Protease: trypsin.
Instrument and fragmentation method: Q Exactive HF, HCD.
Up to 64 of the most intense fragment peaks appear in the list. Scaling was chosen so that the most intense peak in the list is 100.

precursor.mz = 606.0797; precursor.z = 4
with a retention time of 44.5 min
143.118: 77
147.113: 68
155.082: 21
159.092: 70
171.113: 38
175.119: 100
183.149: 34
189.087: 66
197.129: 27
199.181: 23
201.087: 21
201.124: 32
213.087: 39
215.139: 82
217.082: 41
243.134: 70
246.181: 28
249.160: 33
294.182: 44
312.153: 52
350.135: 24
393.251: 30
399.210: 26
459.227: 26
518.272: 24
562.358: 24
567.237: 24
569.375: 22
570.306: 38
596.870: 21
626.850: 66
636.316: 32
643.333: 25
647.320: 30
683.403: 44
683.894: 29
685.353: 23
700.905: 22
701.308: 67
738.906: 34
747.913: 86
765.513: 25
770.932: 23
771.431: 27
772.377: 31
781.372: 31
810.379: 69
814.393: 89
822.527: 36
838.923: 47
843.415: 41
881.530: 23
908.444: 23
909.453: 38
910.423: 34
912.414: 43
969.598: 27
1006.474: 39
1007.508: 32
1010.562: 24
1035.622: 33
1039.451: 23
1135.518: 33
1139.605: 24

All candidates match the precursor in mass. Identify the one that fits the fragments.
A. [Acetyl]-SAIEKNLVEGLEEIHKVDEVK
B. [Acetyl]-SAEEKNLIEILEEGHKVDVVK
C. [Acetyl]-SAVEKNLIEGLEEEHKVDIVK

Option B. Count the b and y ions that match: 4 for A, 10 for B and 3 for C.

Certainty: 99%
Interpreted peaks: 814.393: b7; 747.913: y13²⁺; 147.113: y1; 701.308: b6; 626.850: y11²⁺; 570.306: y10²⁺; 738.906: y13-H2O²⁺; 246.181: y2; 1010.562: y9; 1139.605: y10; 201.087: b2